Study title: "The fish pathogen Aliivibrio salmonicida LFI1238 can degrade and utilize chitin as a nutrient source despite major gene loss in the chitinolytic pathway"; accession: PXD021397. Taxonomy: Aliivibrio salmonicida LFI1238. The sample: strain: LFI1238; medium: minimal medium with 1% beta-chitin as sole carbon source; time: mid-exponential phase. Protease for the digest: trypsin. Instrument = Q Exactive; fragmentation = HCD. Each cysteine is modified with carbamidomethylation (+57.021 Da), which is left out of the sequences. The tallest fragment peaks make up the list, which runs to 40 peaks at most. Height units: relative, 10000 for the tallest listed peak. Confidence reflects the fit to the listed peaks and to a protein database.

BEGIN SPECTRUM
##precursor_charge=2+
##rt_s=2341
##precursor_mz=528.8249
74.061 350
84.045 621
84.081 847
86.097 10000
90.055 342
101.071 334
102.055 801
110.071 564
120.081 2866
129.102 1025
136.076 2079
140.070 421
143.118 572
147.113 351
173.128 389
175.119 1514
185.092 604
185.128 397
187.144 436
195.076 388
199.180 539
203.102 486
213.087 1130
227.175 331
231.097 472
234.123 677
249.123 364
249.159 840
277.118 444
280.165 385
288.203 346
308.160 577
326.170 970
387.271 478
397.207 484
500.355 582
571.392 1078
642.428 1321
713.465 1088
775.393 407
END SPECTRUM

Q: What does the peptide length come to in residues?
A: 10 residues in total.

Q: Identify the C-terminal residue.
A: R, that is, arginine.

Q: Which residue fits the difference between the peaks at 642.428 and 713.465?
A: Observed 71.037, residue mass 71.037, matched to alanine (A).

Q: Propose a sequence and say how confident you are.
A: ETLAAALVLR, probability 99%

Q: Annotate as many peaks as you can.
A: 74.06 (imm T), 84.05 (imm E-H2O), 86.10 (imm L/I), 102.06 (a1), 175.12 (y1), 185.13 (internal-LA), 203.10 (a2), 213.09 (b2-H2O), 231.10 (b2), 288.20 (y2), 326.17 (b3-H2O), 387.27 (y3), 397.21 (b4-H2O), 500.36 (y4), 571.39 (y5), 642.43 (y6), 713.47 (y7)

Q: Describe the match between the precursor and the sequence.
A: Calculated m/z: 528.8242; error: +1.3 ppm.